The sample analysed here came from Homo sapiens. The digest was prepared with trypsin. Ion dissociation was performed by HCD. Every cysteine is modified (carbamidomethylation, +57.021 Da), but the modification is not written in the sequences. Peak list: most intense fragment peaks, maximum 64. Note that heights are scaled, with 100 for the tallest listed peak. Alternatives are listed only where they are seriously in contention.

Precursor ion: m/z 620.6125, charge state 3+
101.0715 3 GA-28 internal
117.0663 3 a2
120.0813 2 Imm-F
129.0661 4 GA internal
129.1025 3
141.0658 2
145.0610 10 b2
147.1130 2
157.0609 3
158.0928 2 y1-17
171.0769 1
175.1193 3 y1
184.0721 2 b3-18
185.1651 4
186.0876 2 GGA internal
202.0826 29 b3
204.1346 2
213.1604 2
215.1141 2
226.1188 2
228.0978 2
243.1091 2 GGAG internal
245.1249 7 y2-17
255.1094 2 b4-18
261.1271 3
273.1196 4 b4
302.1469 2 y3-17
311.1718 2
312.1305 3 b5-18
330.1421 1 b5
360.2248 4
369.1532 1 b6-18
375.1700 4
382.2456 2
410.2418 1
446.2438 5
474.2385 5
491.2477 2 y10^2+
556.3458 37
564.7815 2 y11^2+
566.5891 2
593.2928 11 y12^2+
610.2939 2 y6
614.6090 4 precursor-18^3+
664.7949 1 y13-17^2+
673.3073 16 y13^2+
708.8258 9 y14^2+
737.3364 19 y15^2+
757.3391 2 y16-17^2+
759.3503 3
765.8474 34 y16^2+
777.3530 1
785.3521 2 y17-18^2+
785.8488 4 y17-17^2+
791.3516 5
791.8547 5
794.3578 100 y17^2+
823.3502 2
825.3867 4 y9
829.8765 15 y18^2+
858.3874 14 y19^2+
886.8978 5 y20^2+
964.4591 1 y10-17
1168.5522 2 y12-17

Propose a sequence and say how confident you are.
SGGAGGGACGFRSGAGSFGSR (99%)